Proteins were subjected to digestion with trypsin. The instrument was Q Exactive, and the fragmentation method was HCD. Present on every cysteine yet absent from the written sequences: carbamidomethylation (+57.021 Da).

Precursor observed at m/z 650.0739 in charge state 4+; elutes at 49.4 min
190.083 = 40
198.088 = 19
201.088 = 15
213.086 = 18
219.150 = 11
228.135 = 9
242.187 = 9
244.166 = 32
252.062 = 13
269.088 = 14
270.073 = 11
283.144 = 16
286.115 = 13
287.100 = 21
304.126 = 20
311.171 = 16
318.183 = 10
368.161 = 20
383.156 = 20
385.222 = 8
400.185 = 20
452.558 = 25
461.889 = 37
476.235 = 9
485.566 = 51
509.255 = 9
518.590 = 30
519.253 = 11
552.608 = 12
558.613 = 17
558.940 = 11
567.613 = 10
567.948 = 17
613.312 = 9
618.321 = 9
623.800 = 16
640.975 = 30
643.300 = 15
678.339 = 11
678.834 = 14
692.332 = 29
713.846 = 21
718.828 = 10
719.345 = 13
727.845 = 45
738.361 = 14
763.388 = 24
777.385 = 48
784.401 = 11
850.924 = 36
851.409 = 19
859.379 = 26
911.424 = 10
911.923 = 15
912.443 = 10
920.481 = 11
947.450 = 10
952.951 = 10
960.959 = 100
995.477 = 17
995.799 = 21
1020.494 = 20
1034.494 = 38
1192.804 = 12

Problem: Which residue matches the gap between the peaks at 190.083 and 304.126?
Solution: The separation is 114.043, consistent with asparagine (N) at residue mass 114.043.

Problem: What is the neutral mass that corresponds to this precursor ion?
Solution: From (m/z − 1.00728) × 4 we get 2596.266 Da.

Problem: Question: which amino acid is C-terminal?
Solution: N (asparagine).

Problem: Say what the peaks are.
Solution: 190.083 -> y(2), 304.126 -> y(3), 738.361 -> y(20)^3, 385.222 -> b(3), 643.300 -> b(5), 859.379 -> b(7), 623.800 -> b(11)^2, 692.332 -> b(12)^2, 461.889 -> b(12)^3, 727.845 -> b(13)^2, 485.566 -> b(13)^3, 777.385 -> b(14)^2, 518.590 -> b(14)^3, 850.924 -> b(15)^2, 567.613 -> b(15)^3, 960.959 -> b(17)^2, 640.975 -> b(17)^3, 1034.494 -> b(18)^2, 286.115 -> y(3)-18, 287.100 -> y(3)-17, 400.185 -> y(4)-17, 719.345 -> b(13)-17^2, 228.135 -> internal-LN, 318.183 -> internal-AVF, 368.161 -> internal-FYG, 567.948 -> b(15)^3 iso1

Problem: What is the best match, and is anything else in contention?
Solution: LDREESEKGTTHAVFYGFLLNGN, 99%

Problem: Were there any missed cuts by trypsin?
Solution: Yes, 2; the enzyme did not cut after R3 and K8.

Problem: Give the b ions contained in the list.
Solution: b3, b5, b7, b11, b12, b13, b14, b15, b17 and b18.

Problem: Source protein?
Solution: Protein HP-25 homolog 1 (Q2KIX7), residues 190 to 212 (shared; other genes: 1).

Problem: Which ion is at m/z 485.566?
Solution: m/z: 485.566 | Ion: b(13)^3 | Description: the first 13 residues (LDREESEKGTTHA), charge 3+